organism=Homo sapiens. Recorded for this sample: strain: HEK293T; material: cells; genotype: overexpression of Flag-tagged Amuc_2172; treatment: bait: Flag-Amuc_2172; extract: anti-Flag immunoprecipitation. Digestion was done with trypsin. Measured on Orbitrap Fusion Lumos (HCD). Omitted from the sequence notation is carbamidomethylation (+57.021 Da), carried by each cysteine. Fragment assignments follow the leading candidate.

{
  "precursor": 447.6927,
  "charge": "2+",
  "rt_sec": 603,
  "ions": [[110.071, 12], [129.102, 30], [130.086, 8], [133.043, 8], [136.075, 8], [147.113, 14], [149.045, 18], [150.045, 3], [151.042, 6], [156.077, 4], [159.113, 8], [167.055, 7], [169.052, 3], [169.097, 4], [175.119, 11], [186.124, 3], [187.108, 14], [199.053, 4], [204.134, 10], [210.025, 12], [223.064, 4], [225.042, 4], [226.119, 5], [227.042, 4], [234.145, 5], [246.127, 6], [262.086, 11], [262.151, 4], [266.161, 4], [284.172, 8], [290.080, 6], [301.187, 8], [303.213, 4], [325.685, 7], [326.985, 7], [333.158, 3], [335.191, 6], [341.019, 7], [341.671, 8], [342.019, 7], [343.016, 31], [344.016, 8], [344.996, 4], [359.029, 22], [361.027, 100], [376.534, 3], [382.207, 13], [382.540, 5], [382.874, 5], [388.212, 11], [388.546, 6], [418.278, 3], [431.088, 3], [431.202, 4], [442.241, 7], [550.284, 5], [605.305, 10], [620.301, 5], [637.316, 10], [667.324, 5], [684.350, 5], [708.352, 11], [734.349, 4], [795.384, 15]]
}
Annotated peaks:
147.113 → y1
284.172 → y2
442.241 → y4
605.305 → y5
734.349 → y6
290.080 → b2
129.102 → y1-H2O
130.086 → y1-NH3
266.161 → y2-H2O
133.043 → a1
262.086 → a2
110.071 → immonium H
136.075 → immonium Y
Shortlist:
  CEYSAHK	99%
Mods: only the fixed ones; Formula: C37H55N11O13S; Calculated monoisotopic mass: 893.3702 Da; Mass error: +0.8 ppm; Matched intensity: 22%; Backbone bonds with an ion: 5 of 6; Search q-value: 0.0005
Apparently also in the isolation window: VSASSGATSK/2 at m/z 447.73, with b2 187.108, y2 234.145, y3 335.191, y6 550.284, y7 637.316, y8 708.352, y9 795.384